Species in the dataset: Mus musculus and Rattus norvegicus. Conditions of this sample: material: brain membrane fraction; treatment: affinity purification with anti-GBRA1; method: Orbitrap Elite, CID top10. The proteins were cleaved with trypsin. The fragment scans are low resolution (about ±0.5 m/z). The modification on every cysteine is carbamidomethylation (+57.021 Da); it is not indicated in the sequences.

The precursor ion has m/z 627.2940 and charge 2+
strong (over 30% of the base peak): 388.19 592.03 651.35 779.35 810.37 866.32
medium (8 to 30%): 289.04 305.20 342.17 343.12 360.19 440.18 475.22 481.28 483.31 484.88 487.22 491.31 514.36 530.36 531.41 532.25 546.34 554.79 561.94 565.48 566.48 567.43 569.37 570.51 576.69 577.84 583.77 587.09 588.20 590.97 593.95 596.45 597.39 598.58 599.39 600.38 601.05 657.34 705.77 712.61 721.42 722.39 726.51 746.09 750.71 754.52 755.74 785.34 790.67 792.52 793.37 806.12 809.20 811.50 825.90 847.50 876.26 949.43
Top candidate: (fo)-LFVSGACDASAK
Match confidence: 0.85
Molecular formula: C53H84N14O19S | Monoisotopic mass: 1252.5758 Da | Precursor mass error: -1.9 ppm | Backbone bonds with an ion: 7 of 11 | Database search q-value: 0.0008 | Measured neutral mass: 1252.573 Da | Order not fixed by the main ion series: L1-F2, D8-A9, S10-K12
Marked peaks:
* 305.20 = y3
* 491.31 = y5
* 651.35 = y6
* 722.39 = y7
* 779.35 = y8
* 866.32 = y9
* 483.31 = y10++
* 289.04 = b2
* 388.19 = b3
* 475.22 = b4
* 532.25 = b5
* 949.43 = b9
* 360.19 = a3